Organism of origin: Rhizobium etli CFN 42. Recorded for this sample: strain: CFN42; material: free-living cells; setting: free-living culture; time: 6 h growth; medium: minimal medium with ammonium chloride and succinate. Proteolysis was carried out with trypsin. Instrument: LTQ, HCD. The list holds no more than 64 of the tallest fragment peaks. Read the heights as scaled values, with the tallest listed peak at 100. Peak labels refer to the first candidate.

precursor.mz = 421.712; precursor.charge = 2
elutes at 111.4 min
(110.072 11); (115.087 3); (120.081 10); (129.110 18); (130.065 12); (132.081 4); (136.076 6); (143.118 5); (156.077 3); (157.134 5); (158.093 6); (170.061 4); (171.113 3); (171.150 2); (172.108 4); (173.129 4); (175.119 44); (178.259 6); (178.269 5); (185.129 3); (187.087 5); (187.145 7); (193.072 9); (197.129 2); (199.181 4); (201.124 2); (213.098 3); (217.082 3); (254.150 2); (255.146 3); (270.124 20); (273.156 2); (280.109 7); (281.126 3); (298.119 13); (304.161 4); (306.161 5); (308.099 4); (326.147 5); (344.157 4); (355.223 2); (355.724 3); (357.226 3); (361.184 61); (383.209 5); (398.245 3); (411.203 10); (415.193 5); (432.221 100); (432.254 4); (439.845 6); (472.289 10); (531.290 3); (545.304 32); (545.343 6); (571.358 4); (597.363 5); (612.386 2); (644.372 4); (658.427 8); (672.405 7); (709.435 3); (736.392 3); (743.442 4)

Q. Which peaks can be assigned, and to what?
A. 432.22 is y4 | 361.18 is y3 | 175.12 is y1 | 545.30 is y5 | 270.12 is a2 | 298.12 is b2 | 411.20 is b3 | 280.11 is b2-H2O | 158.09 is y1-NH3 | 157.13 is int LA-CO | 383.21 is a3 | 415.19 is y4-NH3 | 344.16 is y3-NH3 | 304.16 is y2 | 185.13 is int LA | 273.16 is y5++

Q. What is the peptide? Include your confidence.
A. (-17.03)-QWLAGER - 0.99

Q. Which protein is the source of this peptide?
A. Glutathione S-transferase protein (gstch2, Q2KDF5), residues 160 to 166.

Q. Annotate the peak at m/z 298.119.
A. The ion b2 gives the peak at m/z 298.119; it corresponds to the first 2 residues (QW), charge 1+.